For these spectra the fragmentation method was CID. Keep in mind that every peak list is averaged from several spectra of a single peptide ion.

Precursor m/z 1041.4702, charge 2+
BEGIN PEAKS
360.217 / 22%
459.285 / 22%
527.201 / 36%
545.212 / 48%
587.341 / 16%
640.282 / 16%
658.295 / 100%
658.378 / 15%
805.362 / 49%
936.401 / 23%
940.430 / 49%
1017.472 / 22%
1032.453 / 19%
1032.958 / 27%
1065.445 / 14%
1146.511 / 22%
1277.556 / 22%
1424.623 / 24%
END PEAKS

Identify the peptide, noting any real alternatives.
SDPSSAIFMEDDEAQVNVK (confident)

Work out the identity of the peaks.
360.217 is y3 | 459.285 is y4 | 527.201 is b6-H2O | 545.212 is b6 | 587.341 is y5 | 640.282 is b7-H2O | 658.295 is b7 | 658.378 is y6 | 805.362 is b8 | 936.401 is b9 | 940.430 is y17++ | 1017.472 is y9 | 1032.453 is precursor-H2O++ | 1032.958 is precursor-NH3++ | 1065.445 is b10 | 1146.511 is y10 | 1277.556 is y11 | 1424.623 is y12

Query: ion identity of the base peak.
m/z 658.295 is due to b7, that is, the first 7 residues (SDPSSAI), charge 1+.